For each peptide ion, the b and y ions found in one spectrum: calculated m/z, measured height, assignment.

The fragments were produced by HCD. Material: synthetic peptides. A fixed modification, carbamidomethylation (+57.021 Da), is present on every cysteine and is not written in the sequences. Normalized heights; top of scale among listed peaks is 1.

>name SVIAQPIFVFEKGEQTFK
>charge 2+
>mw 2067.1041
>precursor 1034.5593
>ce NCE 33
(147.113,0.10) <y1>
(187.108,0.65) <b2>
(294.181,0.14) <y2>
(300.192,1.00) <b3>
(371.229,0.56) <b4>
(395.229,0.11) <y3>
(499.287,0.09) <b5>
(557.282,0.08) <y9++>
(709.352,0.29) <y6>
(785.419,0.30) <y13++>
(837.446,0.29) <y7>
(966.489,0.20) <y8>
(1113.557,0.37) <y9>
(1212.626,0.20) <y10>
(1359.694,0.27) <y11>
(1472.778,0.08) <y12>
(1569.831,0.98) <y13>

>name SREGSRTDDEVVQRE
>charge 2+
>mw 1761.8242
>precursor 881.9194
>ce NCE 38
(148.060,0.03) <y1>
(244.140,0.16) <b2>
(304.162,0.12) <y2>
(373.183,0.17) <b3>
(430.204,0.08) <b4>
(432.220,0.11) <y3>
(445.210,0.15) <b8++>
(502.723,0.23) <b9++>
(517.237,0.06) <b5>
(531.289,0.08) <y4>
(567.245,0.14) <b10++>
(616.779,0.06) <b11++>
(630.357,0.45) <y5>
(666.313,0.09) <b12++>
(673.338,0.10) <b6>
(695.831,0.11) <y12++>
(730.342,0.14) <b13++>
(759.400,1.00) <y6>
(774.385,0.08) <b7>
(808.393,0.68) <b14++>
(838.403,0.06) <y14++>
(874.427,0.98) <y7>
(889.412,0.42) <b8>
(989.453,0.15) <y8>
(1004.439,0.28) <b9>
(1090.501,0.18) <y9>
(1459.677,0.05) <b13>

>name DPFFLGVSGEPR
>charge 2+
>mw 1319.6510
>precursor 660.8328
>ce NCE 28
(175.119,0.02) <y1>
(213.087,0.17) <b2>
(272.172,0.26) <y2>
(360.155,0.56) <b3>
(401.214,0.01) <y3>
(458.236,0.10) <y4>
(507.224,0.31) <b4>
(545.268,0.31) <y5>
(603.319,0.04) <y11++>
(620.308,0.20) <b5>
(644.336,0.14) <y6>
(677.329,0.08) <b6>
(701.358,1.00) <y7>
(776.398,0.06) <b7>
(814.442,0.68) <y8>
(863.430,0.01) <b8>
(961.510,0.35) <y9>
(1108.579,0.10) <y10>

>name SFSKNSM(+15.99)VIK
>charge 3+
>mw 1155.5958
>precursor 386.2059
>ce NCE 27
(147.113,0.31) <y1>
(235.108,0.18) <b2>
(260.197,0.13) <y2>
(359.265,0.09) <y3>
(418.239,0.18) <y7++>
(461.755,1.00) <y8++>
(506.301,0.04) <y4>
(535.289,0.13) <y9++>
(593.333,0.13) <y5>
(707.376,0.44) <y6>

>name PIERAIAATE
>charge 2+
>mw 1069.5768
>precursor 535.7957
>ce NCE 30
(148.060,0.48) <y1>
(211.144,0.07) <b2>
(249.108,0.78) <y2>
(284.166,0.04) <b5++>
(320.145,0.05) <y3>
(340.708,0.12) <b6++>
(376.227,0.33) <b7++>
(391.182,0.02) <y4>
(411.745,0.31) <b8++>
(462.269,0.17) <b9++>
(496.288,0.04) <b4>
(567.325,0.06) <b5>
(680.409,0.24) <b6>
(731.405,0.04) <y7>
(751.446,0.52) <b7>
(822.483,1.00) <b8>
(860.447,0.19) <y8>
(923.531,0.25) <b9>
(973.531,0.09) <y9>

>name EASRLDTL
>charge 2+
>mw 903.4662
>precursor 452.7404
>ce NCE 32
(132.102,1.00) <y1>
(201.087,0.08) <b2>
(233.150,0.43) <y2>
(444.220,0.08) <b4>
(557.304,0.05) <b5>
(617.362,0.08) <y5>
(672.331,0.70) <b6>
(704.394,0.62) <y6>
(773.379,0.24) <b7>
(775.431,0.24) <y7>

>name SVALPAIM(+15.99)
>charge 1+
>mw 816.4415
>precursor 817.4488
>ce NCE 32
(166.053,0.08) <y1>
(187.108,0.09) <b2>
(258.145,0.30) <b3>
(279.137,0.26) <y2>
(350.174,0.05) <y3>
(371.229,0.04) <b4>
(447.227,1.00) <y4>
(468.282,0.02) <b5>
(539.319,0.05) <b6>
(560.311,0.06) <y5>

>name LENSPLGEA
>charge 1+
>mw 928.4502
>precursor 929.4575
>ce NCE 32
(219.098,0.01) <y2>
(243.134,0.18) <b2>
(276.119,0.06) <y3>
(357.177,0.10) <b3>
(389.203,0.07) <y4>
(444.209,0.13) <b4>
(486.256,1.00) <y5>
(541.262,0.08) <b5>
(573.288,0.14) <y6>
(654.346,0.05) <b6>
(687.331,0.01) <y7>
(711.367,0.04) <b7>
(840.410,0.04) <b8>

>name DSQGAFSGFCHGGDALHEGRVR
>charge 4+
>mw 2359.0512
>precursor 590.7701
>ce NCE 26
(175.119,0.02) <y1>
(203.066,0.08) <b2>
(331.125,0.03) <b3>
(388.146,0.04) <b4>
(435.225,0.01) <y12+++>
(459.183,0.03) <b5>
(469.270,0.06) <y8++>
(488.569,0.03) <y13+++>
(526.783,0.06) <y9++>
(537.592,0.02) <y14+++>
(555.294,0.01) <y10++>
(556.599,0.18) <y15+++>
(583.805,0.05) <y11++>
(585.609,0.36) <y16+++>
(634.632,0.48) <y17+++>
(652.334,0.06) <y12++>
(658.311,0.21) <y18+++>
(677.318,1.00) <y19+++>
(720.005,0.06) <y20+++>
(732.350,0.06) <y13++>
(805.884,0.02) <y14++>
(834.395,0.06) <y15++>
(877.911,0.08) <y16++>
(951.445,0.02) <y17++>

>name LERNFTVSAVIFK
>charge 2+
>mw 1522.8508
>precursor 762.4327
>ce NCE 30
(147.113,0.41) <y1>
(243.134,0.02) <b2>
(294.181,1.00) <y2>
(399.235,0.05) <b3>
(407.265,0.32) <y3>
(430.735,0.02) <b7++>
(474.251,0.08) <b8++>
(506.334,0.06) <y4>
(509.769,0.27) <b9++>
(559.304,0.19) <b10++>
(577.371,0.03) <y5>
(615.846,0.03) <b11++>
(641.369,0.12) <y11++>
(664.403,0.07) <y6>
(860.462,0.08) <b7>
(864.519,0.02) <y8>
(947.495,0.06) <b8>
(1018.532,0.41) <b9>
(1117.600,0.76) <b10>
(1125.630,0.02) <y10>
(1230.684,0.60) <b11>
(1377.753,0.16) <b12>

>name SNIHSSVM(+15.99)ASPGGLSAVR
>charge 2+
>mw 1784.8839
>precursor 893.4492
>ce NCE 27
(175.119,0.21) <y1>
(202.082,0.23) <b2>
(274.187,0.04) <y2>
(315.166,0.08) <b3>
(432.257,0.13) <y4>
(452.225,0.80) <b4>
(539.257,0.52) <b5>
(602.362,0.05) <y6>
(626.289,0.15) <b6>
(659.383,0.06) <y7>
(725.358,0.28) <b7>
(736.370,1.00) <y15++>
(756.436,0.78) <y8>
(792.912,0.27) <y16++>
(843.468,0.45) <y9>
(872.393,0.22) <b8>
(914.505,0.40) <y10>
(943.430,0.19) <b9>
(1030.462,0.27) <b10>
(1061.541,0.48) <y11>
(1160.609,0.20) <y12>
(1247.641,0.40) <y13>
(1334.673,0.79) <y14>
(1354.642,0.05) <b14>
(1471.732,0.13) <y15>
(1611.780,0.08) <b17>

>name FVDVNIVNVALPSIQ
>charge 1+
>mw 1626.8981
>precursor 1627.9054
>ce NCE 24
(444.245,0.12) <y4>
(557.329,0.06) <y5>
(575.282,0.02) <b5>
(628.366,0.02) <y6>
(688.366,0.06) <b6>
(727.435,0.02) <y7>
(787.435,0.07) <b7>
(841.478,0.09) <y8>
(901.478,0.08) <b8>
(940.546,0.04) <y9>
(1000.546,0.35) <b9>
(1071.583,0.42) <b10>
(1184.667,1.00) <b11>
(1281.720,0.02) <b12>
(1368.752,0.03) <b13>
(1481.836,0.11) <b14>

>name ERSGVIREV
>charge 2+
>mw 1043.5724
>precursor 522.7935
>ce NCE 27
(118.086,0.03) <y1>
(286.151,0.09) <b2>
(373.183,0.02) <b3>
(399.733,0.17) <b7++>
(403.230,0.06) <y3>
(458.272,1.00) <y8++>
(464.254,0.18) <b8++>
(516.314,0.10) <y4>
(529.273,0.07) <b5>
(642.357,0.09) <b6>
(672.404,0.07) <y6>
(759.436,0.29) <y7>